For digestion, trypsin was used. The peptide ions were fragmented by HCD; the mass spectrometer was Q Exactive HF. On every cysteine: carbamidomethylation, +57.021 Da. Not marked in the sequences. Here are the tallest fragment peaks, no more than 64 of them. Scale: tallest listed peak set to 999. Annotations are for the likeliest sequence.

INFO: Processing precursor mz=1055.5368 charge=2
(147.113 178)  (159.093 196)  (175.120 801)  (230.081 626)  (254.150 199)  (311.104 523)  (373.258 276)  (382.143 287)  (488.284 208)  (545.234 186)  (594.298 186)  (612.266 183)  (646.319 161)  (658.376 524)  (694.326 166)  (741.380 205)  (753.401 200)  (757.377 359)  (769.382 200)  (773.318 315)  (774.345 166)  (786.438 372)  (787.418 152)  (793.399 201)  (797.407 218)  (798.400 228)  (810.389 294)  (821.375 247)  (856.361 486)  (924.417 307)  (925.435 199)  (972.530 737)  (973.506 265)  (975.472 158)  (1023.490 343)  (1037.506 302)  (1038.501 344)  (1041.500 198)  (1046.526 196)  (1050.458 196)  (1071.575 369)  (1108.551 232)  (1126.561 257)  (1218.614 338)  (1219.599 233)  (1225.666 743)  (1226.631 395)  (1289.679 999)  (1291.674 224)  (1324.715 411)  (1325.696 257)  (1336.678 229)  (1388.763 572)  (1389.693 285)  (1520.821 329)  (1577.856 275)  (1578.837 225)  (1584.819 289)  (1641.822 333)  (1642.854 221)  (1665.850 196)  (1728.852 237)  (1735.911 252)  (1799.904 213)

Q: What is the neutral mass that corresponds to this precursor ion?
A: By the relation M = (m/z − 1.00728) × 2, M is 2109.059 Da.

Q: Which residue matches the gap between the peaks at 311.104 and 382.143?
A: Observed difference: 71.039. Matching residue: alanine (A). Residue mass: 71.037.

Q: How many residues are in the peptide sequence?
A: Residue count: 19.

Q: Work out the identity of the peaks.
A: {"175.120": "y1", "373.258": "y3", "488.284": "y4", "658.376": "y6", "786.438": "y7", "972.530": "y8", "1071.575": "y9", "1218.614": "y10", "1289.679": "y11", "1388.763": "y12", "311.104": "b2", "382.143": "b3", "821.375": "b8", "1225.666": "y11-CH4SO", "1046.526": "precursor-H2O^2+", "254.150": "int. GPV", "159.093": "immonium W"}

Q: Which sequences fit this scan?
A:
- YM(ox)ASGPVVAM(ox)VWQGLDVVR (high, 99%)

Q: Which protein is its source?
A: Nucleoside diphosphate kinase 3 (NME3, Q13232), residues 84 to 102.